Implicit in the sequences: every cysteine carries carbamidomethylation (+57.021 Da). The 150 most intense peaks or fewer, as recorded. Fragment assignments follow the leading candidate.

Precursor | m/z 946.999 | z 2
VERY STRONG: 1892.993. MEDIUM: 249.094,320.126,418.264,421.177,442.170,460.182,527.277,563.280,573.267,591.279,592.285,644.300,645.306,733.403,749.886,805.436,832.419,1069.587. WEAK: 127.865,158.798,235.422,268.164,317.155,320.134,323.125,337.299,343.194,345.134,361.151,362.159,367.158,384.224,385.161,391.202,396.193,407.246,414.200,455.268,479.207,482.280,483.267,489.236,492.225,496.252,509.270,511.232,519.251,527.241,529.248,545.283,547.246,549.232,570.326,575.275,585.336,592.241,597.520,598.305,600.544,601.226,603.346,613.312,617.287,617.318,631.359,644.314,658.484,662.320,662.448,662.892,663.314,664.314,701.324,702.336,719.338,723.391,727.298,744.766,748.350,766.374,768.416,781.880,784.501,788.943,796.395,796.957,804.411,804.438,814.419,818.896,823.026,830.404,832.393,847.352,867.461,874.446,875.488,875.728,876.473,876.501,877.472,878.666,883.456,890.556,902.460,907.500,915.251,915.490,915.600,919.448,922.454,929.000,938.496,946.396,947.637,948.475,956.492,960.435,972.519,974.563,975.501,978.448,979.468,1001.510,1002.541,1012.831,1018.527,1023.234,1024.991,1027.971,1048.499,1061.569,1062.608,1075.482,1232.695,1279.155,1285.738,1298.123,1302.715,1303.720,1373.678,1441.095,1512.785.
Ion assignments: b2+ = 249.094 | b3+ = 320.126 | internal ATGI = 343.194 | b5-CH4SO+ = 414.200 | y4+ = 418.264 | b4+ = 421.177 | b5-H2O+ = 460.182 | b6-CH4SO+ = 527.277 | a6+ = 563.280 | b6-H2O+ = 573.267 | b6+ = 591.279 | b7-H2O+ = 644.314 | b7+ = 662.320 | b8-H2O+ = 701.324 | b8+ = 719.338 | y7+ = 733.403 | y8+ = 804.438 | b9-H2O+ = 814.419 | b9+ = 832.419 | y9+ = 875.488 | b10+ = 919.448 | precursor-NH3++ = 938.496 | y10+ = 974.563 | b11+ = 1018.527 | y11+ = 1061.569 | y14+ = 1302.715 | y14+ iso1 = 1303.720 | precursor+ = 1892.993
Proposed sequence: TM[+15.9949]ATGIAGLSVAADSLSAIK
Certainty: 99%
Modifications: oxidation on M2
Formula: C80H141N21O29S
Bond coverage: 12 of 19
Organism: Akkermansia muciniphila
Measured neutral mass: 1891.983 Da
Order not shown by the fragments: T1-M2, G5-I6, D14-L16, S17-K20

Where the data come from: The material is from Akkermansia muciniphila ATCC BAA-835. Conditions of this sample: strain: ATCC BAA-835; treatment: monoculture; medium: BHI base medium; material: cell pellet; time: 24 h. Cleavage enzyme: trypsin. Which instrument? timsTOF Pro.